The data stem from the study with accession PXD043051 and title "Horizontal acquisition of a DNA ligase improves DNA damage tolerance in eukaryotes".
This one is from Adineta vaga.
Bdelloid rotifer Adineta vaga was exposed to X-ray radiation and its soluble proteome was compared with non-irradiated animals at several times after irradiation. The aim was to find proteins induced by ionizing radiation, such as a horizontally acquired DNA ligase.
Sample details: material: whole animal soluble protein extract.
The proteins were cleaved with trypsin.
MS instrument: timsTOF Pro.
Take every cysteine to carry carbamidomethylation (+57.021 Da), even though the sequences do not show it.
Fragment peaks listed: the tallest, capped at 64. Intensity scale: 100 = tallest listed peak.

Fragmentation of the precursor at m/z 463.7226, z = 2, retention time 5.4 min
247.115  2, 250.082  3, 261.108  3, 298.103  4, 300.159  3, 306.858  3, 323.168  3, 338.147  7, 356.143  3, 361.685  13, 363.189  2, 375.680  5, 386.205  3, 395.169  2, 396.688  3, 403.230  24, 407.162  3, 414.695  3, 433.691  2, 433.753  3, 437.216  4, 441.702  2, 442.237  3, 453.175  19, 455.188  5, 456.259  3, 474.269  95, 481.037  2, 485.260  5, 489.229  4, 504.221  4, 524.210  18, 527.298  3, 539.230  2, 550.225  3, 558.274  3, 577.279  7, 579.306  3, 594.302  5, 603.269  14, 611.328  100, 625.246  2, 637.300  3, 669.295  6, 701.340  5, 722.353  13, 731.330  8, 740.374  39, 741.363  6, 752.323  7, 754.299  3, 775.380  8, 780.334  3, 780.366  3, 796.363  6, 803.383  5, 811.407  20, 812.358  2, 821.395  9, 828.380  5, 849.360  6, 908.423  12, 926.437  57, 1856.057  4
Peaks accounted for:
| m/z | ion |
|---|---|
| 298.103 | b3-H2O |
| 300.159 | internal AID |
| 338.147 | internal AEH |
| 361.685 | y6-H2O^2+ |
| 386.205 | y3-NH3 |
| 403.230 | y3 |
| 437.216 | internal HAID |
| 453.175 | b4 |
| 456.259 | y4-H2O |
| 474.269 | y4 |
| 524.210 | b5 |
| 594.302 | y5-NH3 |
| 611.328 | y5 |
| 637.300 | b6 |
| 722.353 | y6-H2O |
| 740.374 | y6 |
| 752.323 | b7 |
| 811.407 | y7 |
| 926.437 | p |
Best candidate: DAEHAIDR
Estimated confidence: 0.99
Other contenders: -
Modified residues: none | Chemical formula: C37H59N13O15 | Monoisotopic mass: 925.4254 Da | Intensity explained: 69% | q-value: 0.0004 | Protein: Serine/arginine-rich splicing factor 2 (XAT740_LOCUS31156, A0A815GXS7) | Residues: 43-50 | Precursor neutral mass: 925.431 Da